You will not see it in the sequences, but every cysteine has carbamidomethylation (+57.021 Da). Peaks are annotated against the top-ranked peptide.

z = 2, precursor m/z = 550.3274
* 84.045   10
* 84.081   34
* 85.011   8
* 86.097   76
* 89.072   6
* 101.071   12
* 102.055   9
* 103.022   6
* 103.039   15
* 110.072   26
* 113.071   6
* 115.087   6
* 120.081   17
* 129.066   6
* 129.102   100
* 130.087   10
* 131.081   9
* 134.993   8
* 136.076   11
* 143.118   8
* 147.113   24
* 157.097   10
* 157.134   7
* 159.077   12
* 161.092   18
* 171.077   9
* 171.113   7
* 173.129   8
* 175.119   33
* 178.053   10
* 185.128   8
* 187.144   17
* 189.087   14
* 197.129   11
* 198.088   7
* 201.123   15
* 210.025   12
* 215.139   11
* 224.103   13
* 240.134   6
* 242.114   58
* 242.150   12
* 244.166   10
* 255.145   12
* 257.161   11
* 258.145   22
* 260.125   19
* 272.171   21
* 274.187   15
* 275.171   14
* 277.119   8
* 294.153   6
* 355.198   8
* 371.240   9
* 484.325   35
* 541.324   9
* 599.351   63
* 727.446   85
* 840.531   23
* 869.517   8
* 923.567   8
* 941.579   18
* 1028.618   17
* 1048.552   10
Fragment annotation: y6 = 727.446 | immonium L/I = 86.097 | y5 = 599.351 | b3-H2O = 242.114 | y4 = 484.325 | immonium K-NH3 = 84.081 | y1 = 175.119 | y7 = 840.531 | y2 = 272.171 | b3 = 260.125 | int ST-CO = 161.092 | y8 = 941.579 | int TI-CO = 187.144 | y9 = 1028.618 | int ST = 189.087 | b2 = 159.077 | b5-H2O++ = 242.150 | y2-NH3 = 255.145 | int TI = 215.139 | int VP = 197.129 | int ST-H2O = 171.077 | y3 = 371.240 | p-H2O++ = 541.324 | a2 = 131.081 | b4-H2O = 355.198 | y8-H2O = 923.567
Potential peptides:
  ASTIKDIVPR (99%)
Modified residues: none
Chemical formula: C48H86N14O15
Monoisotopic mass: 1098.6397 Da
Explained intensity: 56%
Bonds covered: 9 of 9
Protein match: Isoleucine--tRNA ligase, cytoplasmic (ILS1, P09436)
Position in protein: 60-69
Specificity: one end was not made by the enzyme
Stretches of unproven order: none

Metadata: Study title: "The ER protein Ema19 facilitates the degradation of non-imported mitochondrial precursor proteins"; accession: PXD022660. Species listed for the study: Chlamydomonas reinhardtii and Saccharomyces cerevisiae. The sample: material: cell lysate; medium: full medium with 2% glucose; extract: GFP-Trap co-immunoprecipitation, on-bead tryptic digest. Proteolysis was carried out with trypsin. Spectrometer: Q Exactive HF. Processing: isotope clusters collapsed and converted to charge 1; other peaks left as measured.